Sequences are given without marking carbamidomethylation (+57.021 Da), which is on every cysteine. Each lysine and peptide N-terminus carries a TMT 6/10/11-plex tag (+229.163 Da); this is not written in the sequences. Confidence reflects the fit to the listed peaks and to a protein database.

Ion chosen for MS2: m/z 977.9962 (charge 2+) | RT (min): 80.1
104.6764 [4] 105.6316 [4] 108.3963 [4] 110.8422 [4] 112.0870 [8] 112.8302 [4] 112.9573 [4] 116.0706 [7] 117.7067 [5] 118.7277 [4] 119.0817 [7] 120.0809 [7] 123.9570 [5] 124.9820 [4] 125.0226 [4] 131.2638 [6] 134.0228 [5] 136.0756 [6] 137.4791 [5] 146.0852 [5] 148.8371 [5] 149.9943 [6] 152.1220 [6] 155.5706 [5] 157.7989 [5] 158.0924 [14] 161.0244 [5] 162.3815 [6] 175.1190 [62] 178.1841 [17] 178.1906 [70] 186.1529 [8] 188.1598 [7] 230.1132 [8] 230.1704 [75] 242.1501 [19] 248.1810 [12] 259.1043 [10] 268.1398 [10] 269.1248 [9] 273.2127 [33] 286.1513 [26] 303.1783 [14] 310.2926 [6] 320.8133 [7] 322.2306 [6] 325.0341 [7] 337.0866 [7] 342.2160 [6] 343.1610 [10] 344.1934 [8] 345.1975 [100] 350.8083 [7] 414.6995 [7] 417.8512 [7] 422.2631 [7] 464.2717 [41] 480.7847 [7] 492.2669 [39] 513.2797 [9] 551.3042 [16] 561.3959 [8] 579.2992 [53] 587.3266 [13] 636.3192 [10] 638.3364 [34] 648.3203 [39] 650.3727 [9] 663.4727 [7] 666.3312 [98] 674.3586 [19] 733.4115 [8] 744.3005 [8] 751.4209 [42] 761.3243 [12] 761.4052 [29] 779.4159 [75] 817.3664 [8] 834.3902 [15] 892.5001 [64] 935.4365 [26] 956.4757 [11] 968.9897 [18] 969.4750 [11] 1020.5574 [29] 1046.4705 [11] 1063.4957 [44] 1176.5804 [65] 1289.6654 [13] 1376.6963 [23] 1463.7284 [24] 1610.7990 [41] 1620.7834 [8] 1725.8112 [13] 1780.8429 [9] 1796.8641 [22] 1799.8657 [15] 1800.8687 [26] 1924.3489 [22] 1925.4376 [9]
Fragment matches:
* 112.09 = R-NH3 immonium
* 120.08 = F immonium
* 158.09 = y1-NH3
* 175.12 = y1
* 230.11 = int. QT
* 230.17 = whole tag
* 242.15 = int. IQ
* 259.10 = int. SGN
* 286.15 = y2-NH3
* 303.18 = y2
* 345.20 = b1
* 464.27 = a2
* 492.27 = b2
* 513.28 = y4-NH3
* 551.30 = a3
* 579.30 = b3
* 587.33 = y5
* 638.34 = a4
* 648.32 = b4-H2O
* 666.33 = b4
* 674.36 = y6
* 751.42 = a5
* 761.41 = b5-H2O
* 779.42 = b5
* 817.37 = y7-NH3
* 834.39 = y7
* 892.50 = b6
* 935.44 = y8
* 968.99 = parent-H2O(2+)
* 969.48 = parent-NH3(2+)
* 1020.56 = b7
* 1046.47 = y9-NH3
* 1063.50 = y9
* 1176.58 = y10
* 1289.67 = y11
* 1376.70 = y12
* 1463.73 = y13
* 1610.80 = y14
Leading candidate: DFSSIIQTCSGNIQR, high
Molecular formula: C79[13C]4H136N23[15N]O28S
Precursor error: -0.1 ppm
From protein: Syntaxin-12 (STX12, Q86Y82)
Protein positions: 21-35
Observed mass: 1953.978 Da
Order not shown by the fragments: G11-I13

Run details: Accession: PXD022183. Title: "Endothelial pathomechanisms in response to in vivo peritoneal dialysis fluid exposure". Species sampled: Homo sapiens. Peptides were generated by digestion with trypsin. Mass spectrometer Q Exactive, fragmentation HCD.